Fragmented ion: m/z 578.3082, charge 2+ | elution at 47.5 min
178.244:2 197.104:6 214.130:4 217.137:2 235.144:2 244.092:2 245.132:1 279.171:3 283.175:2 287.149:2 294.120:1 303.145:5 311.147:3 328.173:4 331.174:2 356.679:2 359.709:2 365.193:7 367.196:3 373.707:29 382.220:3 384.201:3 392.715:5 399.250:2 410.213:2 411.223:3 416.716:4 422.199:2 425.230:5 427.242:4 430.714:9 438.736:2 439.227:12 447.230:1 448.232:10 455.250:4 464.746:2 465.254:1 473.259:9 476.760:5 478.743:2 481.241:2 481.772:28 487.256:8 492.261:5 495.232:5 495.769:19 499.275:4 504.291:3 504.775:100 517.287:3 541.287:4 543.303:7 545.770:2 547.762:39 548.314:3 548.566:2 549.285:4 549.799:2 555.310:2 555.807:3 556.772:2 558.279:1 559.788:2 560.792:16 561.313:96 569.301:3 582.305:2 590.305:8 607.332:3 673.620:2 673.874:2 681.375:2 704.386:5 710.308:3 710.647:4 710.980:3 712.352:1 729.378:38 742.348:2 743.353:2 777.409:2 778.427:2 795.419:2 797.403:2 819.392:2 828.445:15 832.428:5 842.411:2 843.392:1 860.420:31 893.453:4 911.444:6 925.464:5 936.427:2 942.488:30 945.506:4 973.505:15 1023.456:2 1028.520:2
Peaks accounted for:
279.17 y_2
410.21 y_3
729.38 y_5
365.19 y_5(2+)
828.45 y_6
942.49 y_7
549.80 y_8(2+)
214.13 b_2
328.17 b_3
427.24 b_4
590.31 b_5
373.71 b_6(2+)
439.23 b_7(2+)
495.77 b_8(2+)
549.29 y_4-17
712.35 y_5-17
356.68 y_5-17(2+)
925.46 y_7-17
541.29 y_8-17(2+)
197.10 b_2-17
311.15 b_3-17
860.42 b_7-17
430.71 b_7-17(2+)
973.51 b_8-17
487.26 b_8-17(2+)
399.25 a_4
569.30 precursor-18(2+)
Likeliest peptide: GRNVYRMLF (near certain)
Elemental formula: C52H82N16O12S | Monoisotopic mass: 1154.6019 Da | Matched intensity: 36% | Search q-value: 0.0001 | Source protein: Protein Red (IK, Q13123) | Residues: 213-221 | Order not fixed by the main ion series: none

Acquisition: The sample originates from Homo sapiens. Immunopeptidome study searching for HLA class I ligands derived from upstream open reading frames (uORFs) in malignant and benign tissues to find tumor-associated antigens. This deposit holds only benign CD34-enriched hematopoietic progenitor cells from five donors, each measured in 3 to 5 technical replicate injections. Conditions of this sample: material: CD34-enriched hematopoietic progenitor cells from mobilized blood; clinical group: benign (no hematological malignancy); extract: HLA class I peptides (W6/32 immunoaffinity); method: nano-LC-MS/MS, Orbitrap Fusion Lumos, CID, positive. No digest: the peptides were measured without adding a protease. Note that fragmentation was by CID.